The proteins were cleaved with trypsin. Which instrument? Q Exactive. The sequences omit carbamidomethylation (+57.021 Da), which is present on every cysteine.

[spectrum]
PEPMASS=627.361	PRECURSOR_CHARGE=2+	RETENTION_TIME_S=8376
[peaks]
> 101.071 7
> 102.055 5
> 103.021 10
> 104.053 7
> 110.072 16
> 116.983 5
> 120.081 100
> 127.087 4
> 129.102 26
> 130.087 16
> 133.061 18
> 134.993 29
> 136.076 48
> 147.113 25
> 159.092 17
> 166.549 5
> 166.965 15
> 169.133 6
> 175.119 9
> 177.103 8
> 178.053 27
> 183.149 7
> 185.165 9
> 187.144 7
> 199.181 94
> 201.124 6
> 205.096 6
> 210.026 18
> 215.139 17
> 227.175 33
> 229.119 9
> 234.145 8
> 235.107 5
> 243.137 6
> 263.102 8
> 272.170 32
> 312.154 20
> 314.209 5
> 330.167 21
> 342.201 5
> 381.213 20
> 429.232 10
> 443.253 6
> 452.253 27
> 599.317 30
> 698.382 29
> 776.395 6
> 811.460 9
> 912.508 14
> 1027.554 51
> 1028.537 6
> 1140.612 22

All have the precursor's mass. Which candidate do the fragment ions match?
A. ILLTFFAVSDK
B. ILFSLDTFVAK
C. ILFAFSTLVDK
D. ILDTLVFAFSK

D, i.e. ILDTLVFAFSK. In terms of matched b and y ions, the counts are 4 for A, 4 for B, 4 for C and 13 for D.

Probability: 0.99
Fragment annotation: 120.08 -> immonium F, 129.10 -> y1-H2O, 130.09 -> y1-NH3, 147.11 -> y1, 187.14 -> internal TL-CO, 199.18 -> a2, 201.12 -> internal LD-CO, 215.14 -> internal TL, 227.18 -> b2, 229.12 -> internal LD, 234.15 -> y2, 235.11 -> internal FS, 312.15 -> internal LDT-H2O, 314.21 -> a3, 330.17 -> internal LDT, 342.20 -> b3, 381.21 -> y3, 429.23 -> internal DTLV, 443.25 -> b4, 452.25 -> y4, 599.32 -> y5, 698.38 -> y6, 811.46 -> y7, 912.51 -> y8, 1027.55 -> y9, 1140.61 -> y10